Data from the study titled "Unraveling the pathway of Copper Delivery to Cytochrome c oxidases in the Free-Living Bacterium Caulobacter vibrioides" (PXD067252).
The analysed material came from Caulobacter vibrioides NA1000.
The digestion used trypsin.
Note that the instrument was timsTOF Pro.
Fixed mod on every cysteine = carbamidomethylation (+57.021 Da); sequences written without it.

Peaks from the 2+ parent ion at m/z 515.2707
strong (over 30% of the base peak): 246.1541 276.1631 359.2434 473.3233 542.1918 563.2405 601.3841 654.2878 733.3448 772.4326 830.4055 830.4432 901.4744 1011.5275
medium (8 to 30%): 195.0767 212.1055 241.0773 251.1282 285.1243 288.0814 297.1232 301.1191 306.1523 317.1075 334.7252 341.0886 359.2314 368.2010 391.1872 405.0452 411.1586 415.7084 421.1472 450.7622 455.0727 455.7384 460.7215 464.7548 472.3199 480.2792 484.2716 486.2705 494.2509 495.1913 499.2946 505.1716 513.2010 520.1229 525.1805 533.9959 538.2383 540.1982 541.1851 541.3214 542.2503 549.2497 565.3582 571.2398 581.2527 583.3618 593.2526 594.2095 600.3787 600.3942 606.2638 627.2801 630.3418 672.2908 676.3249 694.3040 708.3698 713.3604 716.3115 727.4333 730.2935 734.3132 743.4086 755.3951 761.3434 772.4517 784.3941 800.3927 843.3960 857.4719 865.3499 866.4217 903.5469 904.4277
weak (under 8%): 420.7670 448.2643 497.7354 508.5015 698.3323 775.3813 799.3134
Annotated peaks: 246.1541 (y(2)) | 359.2434 (y(3)) | 472.3199 (y(4)) | 600.3787 (y(5)) | 772.4326 (y(7)) | 901.4744 (y(8)) | 784.3941 (b(7)) | 583.3618 (y(5)-NH3) | 755.3951 (y(7)-NH3) | 241.0773 (b(2)-NH3) | 297.1232 (b(3)-H2O) | 540.1982 (b(5)-H2O) | 541.1851 (b(5)-NH3)
Match: QEGDQIIAR [99%]
Monoisotopic mass: 1028.5251 Da
Error: +1.7 ppm
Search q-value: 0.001
Species: Caulobacter vibrioides